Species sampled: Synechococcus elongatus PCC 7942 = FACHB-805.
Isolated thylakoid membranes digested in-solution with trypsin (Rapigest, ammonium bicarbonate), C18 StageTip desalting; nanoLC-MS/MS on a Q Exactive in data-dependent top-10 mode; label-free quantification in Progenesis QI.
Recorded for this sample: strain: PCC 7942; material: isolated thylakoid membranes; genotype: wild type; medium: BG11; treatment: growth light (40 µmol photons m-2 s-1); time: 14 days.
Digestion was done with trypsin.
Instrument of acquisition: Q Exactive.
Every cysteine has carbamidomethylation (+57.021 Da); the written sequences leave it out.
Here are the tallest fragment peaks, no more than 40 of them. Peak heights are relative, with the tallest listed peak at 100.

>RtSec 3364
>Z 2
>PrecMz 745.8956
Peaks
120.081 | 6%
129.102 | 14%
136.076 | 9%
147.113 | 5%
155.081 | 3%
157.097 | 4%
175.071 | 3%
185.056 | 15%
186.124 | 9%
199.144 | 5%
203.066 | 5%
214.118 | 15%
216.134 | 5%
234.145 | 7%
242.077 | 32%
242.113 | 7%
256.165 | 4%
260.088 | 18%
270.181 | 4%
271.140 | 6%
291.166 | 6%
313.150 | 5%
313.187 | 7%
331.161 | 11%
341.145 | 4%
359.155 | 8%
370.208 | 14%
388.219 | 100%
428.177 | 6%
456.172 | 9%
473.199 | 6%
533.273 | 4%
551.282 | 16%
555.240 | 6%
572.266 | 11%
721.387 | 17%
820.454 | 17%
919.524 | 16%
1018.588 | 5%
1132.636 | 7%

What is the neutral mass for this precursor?
It comes to 1489.777 Da, via (m/z − 1.00728) × 2.

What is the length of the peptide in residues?
Length: 15 residues.

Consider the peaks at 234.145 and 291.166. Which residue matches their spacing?
The spacing comes out at 57.021. That corresponds to glycine (G), residue mass 57.021.

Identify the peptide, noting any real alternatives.
DSGVNVVVGLYPGSK
Confidence: confident, 99%
Other candidates: -

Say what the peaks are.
[(129.102, "y1-H2O"), (136.076, "Y immonium"), (147.113, "y1"), (155.081, "int(PG)"), (157.097, "int(GV)"), (175.071, "a2"), (185.056, "b2-H2O"), (186.124, "int(VN-CO)"), (199.144, "int(VV)"), (203.066, "b2"), (214.118, "int(VN)"), (216.134, "y2-H2O"), (234.145, "y2"), (242.077, "b3-H2O"), (242.113, "int(PGS)"), (256.165, "int(VVG)"), (260.088, "b3"), (270.181, "int(VGL)"), (271.140, "int(GVN)"), (291.166, "y3"), (313.187, "int(VNV)"), (331.161, "a4"), (341.145, "b4-H2O"), (359.155, "b4"), (370.208, "y4-H2O"), (388.219, "y4"), (456.172, "b5-NH3"), (473.199, "b5"), (533.273, "y5-H2O"), (551.282, "y5"), (555.240, "b6-NH3"), (572.266, "b6"), (721.387, "y7"), (820.454, "y8"), (919.524, "y9"), (1018.588, "y10"), (1132.636, "y11")]

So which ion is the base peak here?
You are looking at y4 at m/z 388.219, which corresponds to the last 4 residues (PGSK), charge 1+.

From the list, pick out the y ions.
y1, y2, y3, y4, y5, y7, y8, y9, y10 and y11.

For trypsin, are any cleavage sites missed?
Zero missed sites.